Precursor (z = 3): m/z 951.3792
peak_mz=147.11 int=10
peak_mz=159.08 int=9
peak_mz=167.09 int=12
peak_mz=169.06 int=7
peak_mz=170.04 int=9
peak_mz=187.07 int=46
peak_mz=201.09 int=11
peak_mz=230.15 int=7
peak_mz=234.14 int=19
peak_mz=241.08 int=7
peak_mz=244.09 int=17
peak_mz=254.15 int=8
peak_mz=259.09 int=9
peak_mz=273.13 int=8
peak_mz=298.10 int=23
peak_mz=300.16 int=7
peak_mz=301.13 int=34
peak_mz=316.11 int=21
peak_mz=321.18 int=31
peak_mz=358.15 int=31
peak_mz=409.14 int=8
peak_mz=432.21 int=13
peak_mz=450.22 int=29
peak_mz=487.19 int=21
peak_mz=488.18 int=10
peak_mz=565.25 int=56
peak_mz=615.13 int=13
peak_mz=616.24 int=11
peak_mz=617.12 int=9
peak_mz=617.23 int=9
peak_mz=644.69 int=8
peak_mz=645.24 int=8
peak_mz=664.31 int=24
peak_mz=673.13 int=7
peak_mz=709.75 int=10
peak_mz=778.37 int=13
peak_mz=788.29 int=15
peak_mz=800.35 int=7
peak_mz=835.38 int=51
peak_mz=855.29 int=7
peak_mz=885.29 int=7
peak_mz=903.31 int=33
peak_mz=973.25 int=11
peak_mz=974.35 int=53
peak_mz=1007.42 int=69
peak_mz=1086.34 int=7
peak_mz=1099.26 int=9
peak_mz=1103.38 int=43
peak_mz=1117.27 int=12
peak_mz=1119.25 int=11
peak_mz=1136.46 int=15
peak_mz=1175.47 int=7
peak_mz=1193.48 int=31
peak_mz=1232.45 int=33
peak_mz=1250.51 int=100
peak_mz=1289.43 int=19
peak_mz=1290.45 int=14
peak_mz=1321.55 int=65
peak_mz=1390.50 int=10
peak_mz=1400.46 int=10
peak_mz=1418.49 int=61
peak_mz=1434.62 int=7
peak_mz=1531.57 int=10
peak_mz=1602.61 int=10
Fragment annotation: 147.11 y1 +K, 234.14 y2 +S, 321.18 y3 +S, 450.22 y4 +E, 565.25 y5 +D, 664.31 y6 +V, 835.38 y8 +GN, 1007.42 y10 +GD, 1136.46 y11 +E, 1193.48 y12 +G, 1250.51 y13 +G, 1321.55 y14 +A, 1434.62 y15 +I, 358.15 b2 +(cam)-YH, 487.19 b3 +E, 616.24 b4 +E, 788.29 b6 +GD, 903.31 b7 +D, 974.35 b8 +A, 1103.38 b9 +E, 645.24 b11++ +EG, 1418.49 b12 +E, 709.75 b12++, 1531.57 b13 +I, 1602.61 b14 +A, 432.21 y4-H2O, 1175.47 y12-H2O, 1390.50 a12, 159.08 int. EG-CO, 169.06 int. EG-H2O, 187.07 int. EG, 201.09 int. AE, 241.08 int. EE-H2O, 244.09 int. GGE, 259.09 int. EE, 298.10 int. EEG-H2O, 300.16 int. GEI, 316.11 int. EEG
Candidate: (cam)-YHEEGDDAEEGEIAGGEGDGNVDESSK, speculative, 35%; else YH(cam)EEGDDAEEGEIAGGEGDGNVDESSK, speculative, 30%
Neutral mass: 2851.116 Da

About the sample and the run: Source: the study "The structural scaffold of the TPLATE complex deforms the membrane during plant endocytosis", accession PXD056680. Organism: Arabidopsis thaliana. Peptides were generated by digestion with trypsin.